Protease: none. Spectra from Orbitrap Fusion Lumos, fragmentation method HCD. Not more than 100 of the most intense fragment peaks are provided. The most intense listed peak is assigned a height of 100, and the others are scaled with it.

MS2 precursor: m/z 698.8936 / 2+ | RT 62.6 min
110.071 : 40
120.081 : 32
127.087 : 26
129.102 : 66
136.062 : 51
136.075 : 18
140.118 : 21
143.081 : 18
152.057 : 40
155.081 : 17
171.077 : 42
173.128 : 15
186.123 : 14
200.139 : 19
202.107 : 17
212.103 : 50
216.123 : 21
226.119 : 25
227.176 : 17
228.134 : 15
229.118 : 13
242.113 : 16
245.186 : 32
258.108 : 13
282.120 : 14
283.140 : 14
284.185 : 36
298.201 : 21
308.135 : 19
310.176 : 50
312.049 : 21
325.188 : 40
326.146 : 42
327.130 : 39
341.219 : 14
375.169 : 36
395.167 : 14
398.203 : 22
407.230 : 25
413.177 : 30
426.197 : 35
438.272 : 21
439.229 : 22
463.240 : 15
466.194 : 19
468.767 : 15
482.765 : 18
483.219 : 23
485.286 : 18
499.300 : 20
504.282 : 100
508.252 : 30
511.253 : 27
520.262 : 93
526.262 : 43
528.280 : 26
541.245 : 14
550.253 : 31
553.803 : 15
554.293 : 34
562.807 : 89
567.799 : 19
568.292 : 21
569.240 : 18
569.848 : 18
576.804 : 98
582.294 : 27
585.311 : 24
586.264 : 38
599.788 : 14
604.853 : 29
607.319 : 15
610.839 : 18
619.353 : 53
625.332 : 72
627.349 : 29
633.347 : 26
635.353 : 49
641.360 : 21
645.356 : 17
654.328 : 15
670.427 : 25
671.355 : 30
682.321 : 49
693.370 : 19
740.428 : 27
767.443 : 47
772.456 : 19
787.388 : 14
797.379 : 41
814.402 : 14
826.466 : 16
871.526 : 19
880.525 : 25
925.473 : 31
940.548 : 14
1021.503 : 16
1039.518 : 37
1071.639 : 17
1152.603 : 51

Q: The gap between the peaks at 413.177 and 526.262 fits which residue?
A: Observed difference: 113.085. Matching residue: leucine or isoleucine (L/I). Residue mass: 113.084.

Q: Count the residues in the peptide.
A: 13 residues.

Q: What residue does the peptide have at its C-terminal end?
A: Residue: leucine or isoleucine (L/I).

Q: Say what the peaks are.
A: y2 +IL = 245.19; y7 = 772.46; y8 +V = 871.53; y10 +SL = 1071.64; y11++ +H = 604.85; b3 +STH = 326.15; b4 +S = 413.18; b5 +L = 526.26; b6 +V = 625.33; b8 +GD = 797.38; b9 +K = 925.47; b9++ = 463.24; b10 +N = 1039.52; b10++ = 520.26; b11 +I = 1152.60; b11++ = 576.80; b12++ +I = 633.35; y2-H2O = 227.18; b2-H2O = 171.08; b3-H2O = 308.14; b4-H2O = 395.17; b5-H2O = 508.25; b6-H2O = 607.32; b10-H2O = 1021.50; b10-H2O++ = 511.25; b11-H2O++ = 567.80; b11-NH3++ = 568.29; internal NII = 341.22; internal THSL = 439.23; imm. H = 110.07

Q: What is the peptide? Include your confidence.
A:
  STHSLVGDKNIIL (very high)

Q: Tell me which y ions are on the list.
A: y2, y7, y8, y10 and y11.

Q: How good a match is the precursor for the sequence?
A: Taking 698.8934 as the calculated m/z, the error equals +0.3 ppm.

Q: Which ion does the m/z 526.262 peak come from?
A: mz=526.262; ion=b5; description=the first 5 residues (STHSL), charge 1+

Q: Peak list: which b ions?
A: b3, b4, b5, b6, b8, b9, b10, b11 and b12.